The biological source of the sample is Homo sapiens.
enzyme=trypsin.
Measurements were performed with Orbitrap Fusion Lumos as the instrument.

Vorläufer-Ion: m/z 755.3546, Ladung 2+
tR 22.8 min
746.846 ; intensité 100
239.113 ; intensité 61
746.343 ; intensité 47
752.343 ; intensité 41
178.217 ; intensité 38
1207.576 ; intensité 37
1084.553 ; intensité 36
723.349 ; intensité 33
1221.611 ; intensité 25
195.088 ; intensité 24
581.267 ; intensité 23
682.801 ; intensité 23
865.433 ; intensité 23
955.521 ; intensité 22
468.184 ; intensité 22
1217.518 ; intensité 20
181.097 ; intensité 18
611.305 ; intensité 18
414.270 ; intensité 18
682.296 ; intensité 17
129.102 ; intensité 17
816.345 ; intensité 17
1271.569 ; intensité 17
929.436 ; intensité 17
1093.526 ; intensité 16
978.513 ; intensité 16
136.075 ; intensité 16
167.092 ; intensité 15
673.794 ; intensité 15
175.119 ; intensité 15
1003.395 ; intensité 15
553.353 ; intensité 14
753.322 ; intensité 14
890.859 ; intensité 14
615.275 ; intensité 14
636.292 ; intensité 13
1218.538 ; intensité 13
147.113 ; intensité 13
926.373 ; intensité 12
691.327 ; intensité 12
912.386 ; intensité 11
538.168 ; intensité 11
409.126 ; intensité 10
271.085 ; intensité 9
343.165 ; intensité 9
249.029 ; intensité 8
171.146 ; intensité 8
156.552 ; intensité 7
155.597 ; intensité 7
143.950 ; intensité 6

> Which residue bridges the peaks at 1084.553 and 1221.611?
A difference of 137.058 is observed; it matches histidine (H), residue mass 137.059.

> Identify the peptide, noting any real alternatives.
1. QC(+57.02)HEC(+57.02)IEHIRK, 99%

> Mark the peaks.
129.102: y1-H2O
147.113: y1
271.085: b2-H2O
409.126: b3-NH3
538.168: b4-NH3
553.353: y4
611.305: y9²⁺
673.794: b10-NH3²⁺
682.296: b10²⁺
682.801: y10-NH3²⁺
691.327: y10²⁺
746.343: precursor-H2O²⁺
746.846: precursor-NH3²⁺
955.521: y7
1084.553: y8
1221.611: y9

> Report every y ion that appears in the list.
y1, y4, y7, y8, y9 and y10.

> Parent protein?
Probable serine carboxypeptidase CPVL (CPVL, Q9H3G5), residues 270 to 280.

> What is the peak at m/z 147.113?
mz=147.113; ion=y1; description=the last residue (K), charge 1+